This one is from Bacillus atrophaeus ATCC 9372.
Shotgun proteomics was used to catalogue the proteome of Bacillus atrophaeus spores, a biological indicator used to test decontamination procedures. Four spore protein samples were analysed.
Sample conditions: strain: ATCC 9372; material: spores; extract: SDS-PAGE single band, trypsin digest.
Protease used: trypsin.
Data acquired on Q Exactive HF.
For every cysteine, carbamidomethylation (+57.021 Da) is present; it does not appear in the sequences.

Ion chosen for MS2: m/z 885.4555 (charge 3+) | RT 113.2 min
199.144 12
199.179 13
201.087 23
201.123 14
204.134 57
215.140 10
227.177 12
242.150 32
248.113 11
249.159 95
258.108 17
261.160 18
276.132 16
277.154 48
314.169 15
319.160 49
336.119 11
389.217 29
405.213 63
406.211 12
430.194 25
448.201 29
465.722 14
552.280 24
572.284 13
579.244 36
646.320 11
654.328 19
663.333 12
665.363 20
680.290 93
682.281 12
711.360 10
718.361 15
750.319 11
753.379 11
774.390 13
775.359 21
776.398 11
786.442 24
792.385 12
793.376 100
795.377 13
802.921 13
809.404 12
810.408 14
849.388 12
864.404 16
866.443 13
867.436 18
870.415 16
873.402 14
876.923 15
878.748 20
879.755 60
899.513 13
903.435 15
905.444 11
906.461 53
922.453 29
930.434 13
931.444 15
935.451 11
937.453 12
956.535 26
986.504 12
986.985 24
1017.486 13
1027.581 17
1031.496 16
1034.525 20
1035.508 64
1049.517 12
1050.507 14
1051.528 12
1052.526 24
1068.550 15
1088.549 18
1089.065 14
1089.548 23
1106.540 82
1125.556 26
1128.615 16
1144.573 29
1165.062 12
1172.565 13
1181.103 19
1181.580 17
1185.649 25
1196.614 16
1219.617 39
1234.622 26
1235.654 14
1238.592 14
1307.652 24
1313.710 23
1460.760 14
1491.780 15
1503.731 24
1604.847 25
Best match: YLQFLQEQKEQLAEIITMEN(+0.98)GK (prob. 0.99)
PTMs: deamidation on N20
Cleavages seen: 17 of 21
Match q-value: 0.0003
From protein: Malonate-semialdehyde dehydrogenase (iolA, A0ABN3Z6U2)
Position in protein: 77-98
Peak labels:
II-CO internal 199.179
AE internal 201.087
y2 204.134
IT internal 215.140
II internal 227.177
LQ internal 242.150
a2 249.159
QE internal 258.108
FL internal 261.160
QF internal 276.132
b2 277.154
LAE internal 314.169
y3 319.160
LQF internal 389.217
b3 405.213
y4-H2O 430.194
y4 448.201
b4 552.280
y5 579.244
b10²⁺ 654.328
b5 665.363
y6 680.290
b11²⁺ 718.361
y7-H2O 775.359
b6-NH3 776.398
y7 793.376
y14²⁺ 802.921
b14-NH3²⁺ 866.443
b7-NH3 905.444
y8 906.461
b7 922.453
y17-H2O²⁺ 986.504
y17-NH3²⁺ 986.985
y9-H2O 1017.486
y9 1035.508
b8 1050.507
y10 1106.540
y19²⁺ 1125.556
y20-NH3²⁺ 1181.103
y11 1219.617
b10 1307.652